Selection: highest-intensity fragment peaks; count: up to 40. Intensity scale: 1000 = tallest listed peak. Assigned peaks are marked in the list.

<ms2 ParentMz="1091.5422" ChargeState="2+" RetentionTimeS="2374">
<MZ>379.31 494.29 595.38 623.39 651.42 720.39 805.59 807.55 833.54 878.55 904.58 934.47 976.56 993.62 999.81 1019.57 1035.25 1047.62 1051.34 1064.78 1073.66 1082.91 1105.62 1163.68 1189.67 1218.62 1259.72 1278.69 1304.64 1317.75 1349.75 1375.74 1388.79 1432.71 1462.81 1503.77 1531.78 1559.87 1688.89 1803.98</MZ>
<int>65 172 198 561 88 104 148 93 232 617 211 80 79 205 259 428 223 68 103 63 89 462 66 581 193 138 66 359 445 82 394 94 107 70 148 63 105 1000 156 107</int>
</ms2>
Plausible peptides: unknown
Precursor neutral mass: 2181.070 Da

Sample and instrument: Experimental condition: run type: fraction series; organism: Candidatus Nanohaloarchaeum antarcticus with Halorubrum lacusprofundi (enrichment co-culture); material: cells (whole cell protein extract); extract: SDS-PAGE gel slice, in-gel trypsin digest; fraction: gel slice 52-95 kDa. Digest: trypsin. The instrument was Orbitrap Fusion Lumos. MS2 resolution: low (0.5 m/z tolerance).